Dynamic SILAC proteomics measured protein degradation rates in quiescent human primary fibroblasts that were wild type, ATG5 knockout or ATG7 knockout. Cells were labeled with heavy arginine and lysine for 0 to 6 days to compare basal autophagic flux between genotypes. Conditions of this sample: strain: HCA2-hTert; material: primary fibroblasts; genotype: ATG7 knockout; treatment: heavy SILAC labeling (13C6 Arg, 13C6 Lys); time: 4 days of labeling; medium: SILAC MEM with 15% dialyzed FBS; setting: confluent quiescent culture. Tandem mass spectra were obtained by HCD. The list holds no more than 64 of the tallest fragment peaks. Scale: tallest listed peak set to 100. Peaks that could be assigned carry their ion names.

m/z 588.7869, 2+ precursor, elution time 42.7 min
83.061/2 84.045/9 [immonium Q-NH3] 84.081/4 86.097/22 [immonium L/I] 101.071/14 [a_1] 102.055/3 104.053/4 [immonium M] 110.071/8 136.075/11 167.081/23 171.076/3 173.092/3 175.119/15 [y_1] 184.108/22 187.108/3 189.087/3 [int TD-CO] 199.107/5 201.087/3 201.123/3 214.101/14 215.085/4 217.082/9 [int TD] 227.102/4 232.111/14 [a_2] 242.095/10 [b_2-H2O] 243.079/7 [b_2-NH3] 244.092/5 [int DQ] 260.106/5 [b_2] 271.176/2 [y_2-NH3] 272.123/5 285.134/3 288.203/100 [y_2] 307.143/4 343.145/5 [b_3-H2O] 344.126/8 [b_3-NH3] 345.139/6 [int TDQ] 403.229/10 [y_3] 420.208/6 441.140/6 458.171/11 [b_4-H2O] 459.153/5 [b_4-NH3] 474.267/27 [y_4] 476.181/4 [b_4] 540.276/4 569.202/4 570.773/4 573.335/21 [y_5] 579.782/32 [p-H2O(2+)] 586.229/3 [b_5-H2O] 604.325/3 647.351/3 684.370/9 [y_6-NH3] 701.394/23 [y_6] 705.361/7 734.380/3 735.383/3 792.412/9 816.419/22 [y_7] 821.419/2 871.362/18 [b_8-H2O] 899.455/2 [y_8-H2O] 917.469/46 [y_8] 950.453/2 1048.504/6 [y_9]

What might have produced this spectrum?
QMTDQVADLR, confident, 99%

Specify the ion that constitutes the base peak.
The peak at m/z 288.203 is assigned to y_2, which represents the last 2 residues (LR), charge 1+.

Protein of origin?
Vinculin (VCL, P18206), residues 330 to 339.

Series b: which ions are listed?
b2 and b4.

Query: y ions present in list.
y1, y2, y3, y4, y5, y6, y7, y8 and y9.